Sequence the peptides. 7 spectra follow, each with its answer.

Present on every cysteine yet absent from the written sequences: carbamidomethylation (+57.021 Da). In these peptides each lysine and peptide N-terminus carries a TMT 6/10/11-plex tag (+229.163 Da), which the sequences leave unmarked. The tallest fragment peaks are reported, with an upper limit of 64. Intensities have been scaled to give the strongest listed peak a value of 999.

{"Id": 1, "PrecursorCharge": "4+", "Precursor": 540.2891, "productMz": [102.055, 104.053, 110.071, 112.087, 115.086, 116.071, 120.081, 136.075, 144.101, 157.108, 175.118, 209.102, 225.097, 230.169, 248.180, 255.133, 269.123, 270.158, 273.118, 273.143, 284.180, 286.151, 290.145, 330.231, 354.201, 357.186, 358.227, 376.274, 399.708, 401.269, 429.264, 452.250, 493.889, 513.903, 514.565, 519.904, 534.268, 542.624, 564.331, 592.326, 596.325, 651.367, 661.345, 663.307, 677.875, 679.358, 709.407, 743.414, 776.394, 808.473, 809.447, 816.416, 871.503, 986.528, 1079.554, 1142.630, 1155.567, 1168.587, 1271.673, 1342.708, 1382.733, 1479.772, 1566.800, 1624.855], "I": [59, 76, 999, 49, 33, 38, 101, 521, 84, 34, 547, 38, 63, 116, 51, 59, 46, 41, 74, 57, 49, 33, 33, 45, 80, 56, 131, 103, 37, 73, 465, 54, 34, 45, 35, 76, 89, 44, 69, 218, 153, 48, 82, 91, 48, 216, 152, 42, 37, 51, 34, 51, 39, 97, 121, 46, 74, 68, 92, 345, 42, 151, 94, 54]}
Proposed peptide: GAAYSHAERPLLEMIDR
Match probability: 99%
Could also be: none close
Theoretical neutral mass: 2157.1204 Da; Mass error: +3.2 ppm; Bond coverage: 13 of 16; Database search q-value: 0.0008; Protein's organism: Nematostella vectensis
Peak assignments:
175.118  y(1)
290.145  y(2)
534.268  y(4)
663.307  y(5)
776.394  y(6)
986.528  y(8)
1142.630  y(9)
1271.673  y(10)
1342.708  y(11)
1479.772  y(12)
1566.800  y(13)
358.227  b(2)
429.264  b(3)
592.326  b(4)
679.358  b(5)
816.416  b(6)
1382.733  b(11)
1624.855  b(13)
157.108  y(1)-18
273.118  y(2)-17
661.345  b(5)-18
399.708  b(6)-18^2
1155.567  b(9)-17
330.231  a(2)
401.269  a(3)
564.331  a(4)
651.367  a(5)
209.102  internal HA
225.097  internal SH
286.151  internal ER
357.186  internal AER
102.055  Imm-E
104.053  Imm-M
110.071  Imm-H
112.087  Imm-R-17
136.075  Imm-Y
230.169  tag ion

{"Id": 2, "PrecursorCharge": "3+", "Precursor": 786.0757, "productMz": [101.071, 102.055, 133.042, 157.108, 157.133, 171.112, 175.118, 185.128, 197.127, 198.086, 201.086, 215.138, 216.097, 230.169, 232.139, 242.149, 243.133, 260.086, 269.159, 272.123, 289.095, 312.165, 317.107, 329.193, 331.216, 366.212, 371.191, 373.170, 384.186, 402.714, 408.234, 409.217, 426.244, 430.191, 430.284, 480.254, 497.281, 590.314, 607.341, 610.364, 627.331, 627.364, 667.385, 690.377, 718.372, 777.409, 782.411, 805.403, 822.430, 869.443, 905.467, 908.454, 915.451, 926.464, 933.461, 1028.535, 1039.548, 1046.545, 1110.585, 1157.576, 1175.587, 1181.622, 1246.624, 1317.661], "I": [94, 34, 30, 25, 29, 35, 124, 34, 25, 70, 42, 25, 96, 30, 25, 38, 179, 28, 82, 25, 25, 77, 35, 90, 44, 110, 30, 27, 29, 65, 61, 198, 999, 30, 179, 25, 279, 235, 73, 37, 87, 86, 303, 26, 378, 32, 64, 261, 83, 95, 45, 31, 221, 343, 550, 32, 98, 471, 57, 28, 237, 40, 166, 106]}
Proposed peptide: TVCQSQLEAALGPDGIASPGR
Match probability: 99%
Could also be: none close
Theoretical neutral mass: 2355.2055 Da; Mass error: -0.1 ppm; Bond coverage: 15 of 20; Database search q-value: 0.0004; Protein's organism: Nematostella vectensis
Peak assignments:
175.118  y(1)
232.139  y(2)
329.193  y(3)
869.443  y(9)
926.464  y(10)
1039.548  y(11)
1110.585  y(12)
1181.622  y(13)
331.216  b(1)
430.284  b(2)
590.314  b(3)
718.372  b(4)
805.403  b(5)
933.461  b(6)
1046.545  b(7)
1175.587  b(8)
1246.624  b(9)
1317.661  b(10)
157.108  y(1)-18
312.165  y(3)-17
908.454  y(10)-18
915.451  b(6)-18
1028.535  b(7)-18
1157.576  b(8)-18
690.377  a(4)
777.409  a(5)
905.467  a(6)
157.133  internal AL-28
171.112  internal LG
185.128  internal AL
198.086  internal QS-18
201.086  internal EA
215.138  internal LE-28
216.097  internal QS
242.149  internal QL
243.133  internal LE
272.123  internal EAA
289.095  internal CQ
371.191  internal QLE
101.071  Imm-Q
102.055  Imm-E
133.042  Imm-C(cam)
230.169  tag ion

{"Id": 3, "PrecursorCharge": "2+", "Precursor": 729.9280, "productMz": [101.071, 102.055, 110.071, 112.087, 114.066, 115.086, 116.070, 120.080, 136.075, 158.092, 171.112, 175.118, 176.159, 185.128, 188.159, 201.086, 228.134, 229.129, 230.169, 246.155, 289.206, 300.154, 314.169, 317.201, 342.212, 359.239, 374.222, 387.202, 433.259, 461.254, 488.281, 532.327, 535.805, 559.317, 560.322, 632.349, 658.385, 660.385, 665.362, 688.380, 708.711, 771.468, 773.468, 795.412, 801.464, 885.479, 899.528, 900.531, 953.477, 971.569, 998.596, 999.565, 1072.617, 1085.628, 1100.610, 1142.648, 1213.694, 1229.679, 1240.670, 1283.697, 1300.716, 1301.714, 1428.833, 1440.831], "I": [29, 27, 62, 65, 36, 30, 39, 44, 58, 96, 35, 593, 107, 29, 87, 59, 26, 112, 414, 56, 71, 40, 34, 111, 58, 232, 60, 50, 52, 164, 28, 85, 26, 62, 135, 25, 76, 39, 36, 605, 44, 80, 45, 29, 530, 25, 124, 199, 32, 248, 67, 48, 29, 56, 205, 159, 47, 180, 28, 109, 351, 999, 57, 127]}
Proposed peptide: SGSVQIVAELAR
Match probability: 99%
Could also be: none close
Theoretical neutral mass: 1457.8405 Da; Mass error: +0.7 ppm; Bond coverage: 11 of 11; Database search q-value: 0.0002; Protein's organism: Nematostella vectensis
Peak assignments:
175.118  y(1)
246.155  y(2)
359.239  y(3)
488.281  y(4)
559.317  y(5)
658.385  y(6)
771.468  y(7)
899.528  y(8)
998.596  y(9)
1085.628  y(10)
1142.648  y(11)
317.201  b(1)
374.222  b(2)
461.254  b(3)
560.322  b(4)
688.380  b(5)
801.464  b(6)
900.531  b(7)
971.569  b(8)
1100.610  b(9)
1213.694  b(10)
158.092  y(1)-17
229.129  y(2)-17
342.212  y(3)-17
289.206  a(1)
433.259  a(3)
532.327  a(4)
660.385  a(5)
773.468  a(6)
1072.617  a(9)
171.112  internal VA
185.128  internal LA
201.086  internal AE
228.134  internal VQ
300.154  internal VAE
314.169  internal AEL
101.071  Imm-Q
102.055  Imm-E
112.087  Imm-R-17
230.169  tag ion

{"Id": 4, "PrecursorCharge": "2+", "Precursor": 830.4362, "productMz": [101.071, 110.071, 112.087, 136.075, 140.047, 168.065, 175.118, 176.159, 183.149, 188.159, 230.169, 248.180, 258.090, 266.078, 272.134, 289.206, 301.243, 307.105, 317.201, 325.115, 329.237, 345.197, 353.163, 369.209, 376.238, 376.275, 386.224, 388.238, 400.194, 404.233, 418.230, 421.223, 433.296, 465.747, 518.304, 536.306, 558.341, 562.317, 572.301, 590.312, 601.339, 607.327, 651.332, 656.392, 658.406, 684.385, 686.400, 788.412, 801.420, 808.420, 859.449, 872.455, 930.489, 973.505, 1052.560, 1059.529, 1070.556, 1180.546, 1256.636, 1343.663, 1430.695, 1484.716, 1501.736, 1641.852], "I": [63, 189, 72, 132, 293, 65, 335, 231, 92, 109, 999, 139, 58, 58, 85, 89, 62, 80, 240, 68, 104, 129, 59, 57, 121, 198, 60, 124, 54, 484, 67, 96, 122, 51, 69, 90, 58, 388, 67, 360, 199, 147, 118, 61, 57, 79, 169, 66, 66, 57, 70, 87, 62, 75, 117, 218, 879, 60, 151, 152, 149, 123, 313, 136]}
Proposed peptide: SSWPTAAELAQNR
Match probability: 99%
Could also be: none close
Theoretical neutral mass: 1658.8579 Da; Mass error: -0.0 ppm; Bond coverage: 9 of 12; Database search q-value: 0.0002; Protein's organism: Nematostella vectensis
Peak assignments:
175.118  y(1)
601.339  y(5)
801.420  y(7)
872.455  y(8)
973.505  y(9)
1070.556  y(10)
1256.636  y(11)
1343.663  y(12)
317.201  b(1)
404.233  b(2)
590.312  b(3)
788.412  b(5)
859.449  b(6)
930.489  b(7)
1059.529  b(8)
272.134  y(2)-17
400.194  y(3)-17
386.224  b(2)-18
572.301  b(3)-18
289.206  a(1)
376.238  a(2)
562.317  a(3)
101.071  Imm-Q
112.087  Imm-R-17
230.169  tag ion

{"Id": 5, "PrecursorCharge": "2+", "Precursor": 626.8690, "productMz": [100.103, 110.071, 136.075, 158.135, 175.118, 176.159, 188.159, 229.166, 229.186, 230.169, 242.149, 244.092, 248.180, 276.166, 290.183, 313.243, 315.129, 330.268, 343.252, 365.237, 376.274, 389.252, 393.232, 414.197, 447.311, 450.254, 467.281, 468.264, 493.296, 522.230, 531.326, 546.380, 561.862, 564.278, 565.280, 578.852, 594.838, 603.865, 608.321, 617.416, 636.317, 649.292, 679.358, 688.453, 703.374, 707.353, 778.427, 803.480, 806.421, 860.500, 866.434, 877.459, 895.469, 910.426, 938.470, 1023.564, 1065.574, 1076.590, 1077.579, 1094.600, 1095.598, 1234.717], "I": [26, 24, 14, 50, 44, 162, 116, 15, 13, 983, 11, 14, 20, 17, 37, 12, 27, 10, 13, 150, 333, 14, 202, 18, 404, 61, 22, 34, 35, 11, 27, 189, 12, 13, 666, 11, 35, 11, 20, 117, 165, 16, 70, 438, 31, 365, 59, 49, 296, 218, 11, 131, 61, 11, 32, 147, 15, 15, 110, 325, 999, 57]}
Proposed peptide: YGDAAVAK
Match probability: 99%
Could also be: none close
Theoretical neutral mass: 1251.7229 Da; Mass error: +0.5 ppm; Bond coverage: 7 of 7; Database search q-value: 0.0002; Protein's organism: Nematostella vectensis
Peak assignments:
376.274  y(1)
447.311  y(2)
546.380  y(3)
617.416  y(4)
688.453  y(5)
803.480  y(6)
860.500  y(7)
393.232  b(1)
450.254  b(2)
565.280  b(3)
636.317  b(4)
707.353  b(5)
806.421  b(6)
877.459  b(7)
365.237  a(1)
608.321  a(4)
679.358  a(5)
778.427  a(6)
242.149  internal AAV
244.092  internal GDA
315.129  internal GDAA
136.075  Imm-Y
230.169  tag ion

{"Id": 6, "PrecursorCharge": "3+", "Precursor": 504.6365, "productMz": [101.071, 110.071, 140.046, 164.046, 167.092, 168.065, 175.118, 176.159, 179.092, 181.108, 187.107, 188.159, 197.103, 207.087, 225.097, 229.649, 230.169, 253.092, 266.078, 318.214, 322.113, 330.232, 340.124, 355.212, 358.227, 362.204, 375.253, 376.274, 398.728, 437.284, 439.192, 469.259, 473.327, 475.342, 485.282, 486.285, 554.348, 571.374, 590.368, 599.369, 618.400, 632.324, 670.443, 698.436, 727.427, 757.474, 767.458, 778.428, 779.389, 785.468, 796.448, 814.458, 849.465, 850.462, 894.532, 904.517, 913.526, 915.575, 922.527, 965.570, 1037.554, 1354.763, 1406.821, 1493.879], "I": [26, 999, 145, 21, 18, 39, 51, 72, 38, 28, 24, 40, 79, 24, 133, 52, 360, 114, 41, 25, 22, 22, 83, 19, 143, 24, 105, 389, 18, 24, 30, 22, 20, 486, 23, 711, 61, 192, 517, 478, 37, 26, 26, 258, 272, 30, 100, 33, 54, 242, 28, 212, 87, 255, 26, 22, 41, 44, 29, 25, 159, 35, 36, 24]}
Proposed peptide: QQIVSHDVK
Match probability: 99%
Could also be: none close
Theoretical neutral mass: 1510.8873 Da; Mass error: +0.2 ppm; Bond coverage: 8 of 8; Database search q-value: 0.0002; Protein's organism: Nematostella vectensis
Peak assignments:
376.274  y(1)
475.342  y(2)
590.368  y(3)
727.427  y(4)
814.458  y(5)
913.526  y(6)
358.227  b(1)
486.285  b(2)
599.369  b(3)
698.436  b(4)
785.468  b(5)
922.527  b(6)
1037.554  b(7)
355.212  y(4)-18^2
796.448  y(5)-18
398.728  y(5)-18^2
469.259  b(2)-17
767.458  b(5)-18
904.517  b(6)-18
330.232  a(1)
571.374  a(3)
670.443  a(4)
757.474  a(5)
894.532  a(6)
187.107  internal VS
197.103  internal SH-28
207.087  internal SH-18
225.097  internal SH
253.092  internal HD
322.113  internal SHD-18
340.124  internal SHD
439.192  internal VSHD
101.071  Imm-Q
110.071  Imm-H
230.169  tag ion

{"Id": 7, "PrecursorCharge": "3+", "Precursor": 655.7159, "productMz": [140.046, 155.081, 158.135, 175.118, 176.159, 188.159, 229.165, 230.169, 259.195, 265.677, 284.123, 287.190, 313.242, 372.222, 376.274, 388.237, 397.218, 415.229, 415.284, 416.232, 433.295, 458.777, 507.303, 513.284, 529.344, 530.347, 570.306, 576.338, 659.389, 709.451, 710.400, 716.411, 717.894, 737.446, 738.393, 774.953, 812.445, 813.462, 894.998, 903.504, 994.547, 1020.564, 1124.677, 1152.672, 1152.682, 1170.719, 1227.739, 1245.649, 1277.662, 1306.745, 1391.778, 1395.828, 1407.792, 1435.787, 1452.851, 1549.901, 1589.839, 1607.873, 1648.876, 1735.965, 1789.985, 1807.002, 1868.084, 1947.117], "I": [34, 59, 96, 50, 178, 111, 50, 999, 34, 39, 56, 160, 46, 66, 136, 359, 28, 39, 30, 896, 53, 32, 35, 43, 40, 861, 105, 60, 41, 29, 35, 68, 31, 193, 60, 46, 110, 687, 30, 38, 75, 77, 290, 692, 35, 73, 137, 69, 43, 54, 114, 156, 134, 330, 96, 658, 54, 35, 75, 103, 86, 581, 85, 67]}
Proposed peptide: GEPGPAGKPGEPGK
Match probability: 99%
Could also be: none close
Theoretical neutral mass: 1964.1300 Da; Mass error: -2.1 ppm; Bond coverage: 12 of 13; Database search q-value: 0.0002; Protein's organism: Nematostella vectensis
Peak assignments:
376.274  y(1)
433.295  y(2)
530.347  y(3)
265.677  y(3)^2
659.389  y(4)
716.411  y(5)
813.462  y(6)
1170.719  y(7)
1227.739  y(8)
1395.828  y(10)
1452.851  y(11)
1549.901  y(12)
287.190  b(1)
416.232  b(2)
513.284  b(3)
570.306  b(4)
738.393  b(6)
1152.672  b(8)
1306.745  b(10)
1435.787  b(11)
415.284  y(2)-18
259.195  a(1)
388.237  a(2)
710.400  a(6)
1124.677  a(8)
1407.792  a(11)
155.081  internal PG
284.123  internal EPG
737.446  internal PGPAGK
230.169  tag ion

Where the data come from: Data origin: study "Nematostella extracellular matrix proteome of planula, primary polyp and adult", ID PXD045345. Organism(s): Nematostella vectensis. The protease here was trypsin. The spectra were recorded on Q Exactive.